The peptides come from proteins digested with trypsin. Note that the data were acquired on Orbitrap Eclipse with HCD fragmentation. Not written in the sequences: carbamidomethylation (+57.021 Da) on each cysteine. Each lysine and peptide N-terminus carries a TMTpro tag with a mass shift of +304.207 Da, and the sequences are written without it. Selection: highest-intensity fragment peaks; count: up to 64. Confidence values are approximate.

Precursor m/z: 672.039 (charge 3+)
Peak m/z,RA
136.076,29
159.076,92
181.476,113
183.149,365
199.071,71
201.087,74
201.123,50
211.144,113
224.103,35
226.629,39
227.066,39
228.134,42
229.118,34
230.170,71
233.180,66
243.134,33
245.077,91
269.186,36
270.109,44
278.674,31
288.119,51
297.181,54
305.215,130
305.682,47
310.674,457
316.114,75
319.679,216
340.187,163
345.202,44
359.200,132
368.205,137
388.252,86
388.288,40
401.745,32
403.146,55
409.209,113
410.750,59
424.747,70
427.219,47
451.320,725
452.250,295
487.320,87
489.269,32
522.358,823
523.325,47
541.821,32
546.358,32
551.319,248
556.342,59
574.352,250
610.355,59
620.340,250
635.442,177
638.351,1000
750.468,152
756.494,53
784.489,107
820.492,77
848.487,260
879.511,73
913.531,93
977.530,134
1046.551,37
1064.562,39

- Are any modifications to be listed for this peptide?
  Yes, it bears oxidation on M1.

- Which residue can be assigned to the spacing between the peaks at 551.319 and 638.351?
  Subtraction gives 87.032, which matches the residue mass of serine (S) (87.032).

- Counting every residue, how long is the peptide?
  13 residues in total.

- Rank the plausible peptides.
  M[+15.9949]VSPIESAEDLAK, probability 0.99

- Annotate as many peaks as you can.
  638.351 [b3] | 522.358 [y2] | 451.320 [y1] | 183.149 [internal-PI-CO] | 452.250 [b1] | 848.487 [b5] | 620.340 [b3-H2O] | 574.352 [b3-CH4SO] | 551.319 [b2] | 635.442 [y3] | 340.187 [internal-PIE] | 750.468 [y4] | 977.530 [b6] | 305.215 [intact tag] | 211.144 [internal-PI] | 784.489 [b5-CH4SO] | 913.531 [b6-CH4SO] | 159.076 [internal-SA] | 245.077 [internal-ED] | 487.320 [b2-CH4SO] | 820.492 [a5] | 316.114 [internal-AED] | 201.087 [internal-AE] | 879.511 [y5] | 610.355 [a3] | 403.146 [internal-SAED] | 288.119 [internal-ESA] | 201.123 [internal-DL-CO] | 427.219 [internal-SPIE] | 523.325 [a2] | 270.109 [internal-ESA-H2O] | 1064.562 [b7] | 227.066 [internal-ED-H2O] | 1046.551 [b7-H2O] | 229.118 [internal-DL] | 243.134 [internal-IE]